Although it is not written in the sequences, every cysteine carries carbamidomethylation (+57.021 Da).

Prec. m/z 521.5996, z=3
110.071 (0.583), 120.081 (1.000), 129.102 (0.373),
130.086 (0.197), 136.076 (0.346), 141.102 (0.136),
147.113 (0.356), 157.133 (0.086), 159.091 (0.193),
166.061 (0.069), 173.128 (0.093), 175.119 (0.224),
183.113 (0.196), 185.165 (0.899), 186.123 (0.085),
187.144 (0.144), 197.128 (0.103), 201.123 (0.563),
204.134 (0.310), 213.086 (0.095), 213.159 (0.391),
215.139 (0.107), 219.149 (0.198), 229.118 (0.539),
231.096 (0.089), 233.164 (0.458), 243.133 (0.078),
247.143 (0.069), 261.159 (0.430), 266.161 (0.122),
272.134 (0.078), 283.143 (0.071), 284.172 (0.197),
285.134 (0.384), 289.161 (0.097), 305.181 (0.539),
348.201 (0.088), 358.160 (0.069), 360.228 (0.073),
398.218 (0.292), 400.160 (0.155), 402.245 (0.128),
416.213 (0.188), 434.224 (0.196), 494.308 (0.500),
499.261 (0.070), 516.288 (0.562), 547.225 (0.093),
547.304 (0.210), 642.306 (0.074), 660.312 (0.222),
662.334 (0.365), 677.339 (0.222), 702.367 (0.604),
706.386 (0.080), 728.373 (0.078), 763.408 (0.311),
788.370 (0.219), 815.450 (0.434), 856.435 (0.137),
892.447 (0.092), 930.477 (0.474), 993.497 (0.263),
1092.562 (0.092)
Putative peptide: LFHFDQLDLETGK
Conf.: firm
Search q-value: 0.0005
Precursor neutral mass: 1561.777 Da
Fragment ions: 110.071 = imm H; 120.081 = imm F; 129.102 = y1-H2O; 130.086 = y1-NH3; 147.113 = y1; 186.123 = y2-H2O; 204.134 = y2; 233.164 = a2; 261.159 = b2; 305.181 = y3; 358.160 = internal-DLE; 398.218 = b3; 400.160 = internal-HFD; 416.213 = y4-H2O; 434.224 = y4; 547.225 = internal-FHFD; 547.304 = y5; 642.306 = b5-H2O; 660.312 = b5; 662.334 = y6; 788.370 = b6

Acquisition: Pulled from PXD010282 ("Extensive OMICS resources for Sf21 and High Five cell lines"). The study covers Spodoptera frugiperda and Trichoplusia ni. Sample details: strain: Sf21; material: cells; extract: tryptic peptides, high pH reversed-phase prefractionated; method: MaxQuant Andromeda peak list, HCD FTMS. Cleaved with trypsin. Processing: isotope clusters collapsed and converted to charge 1; other peaks left as measured.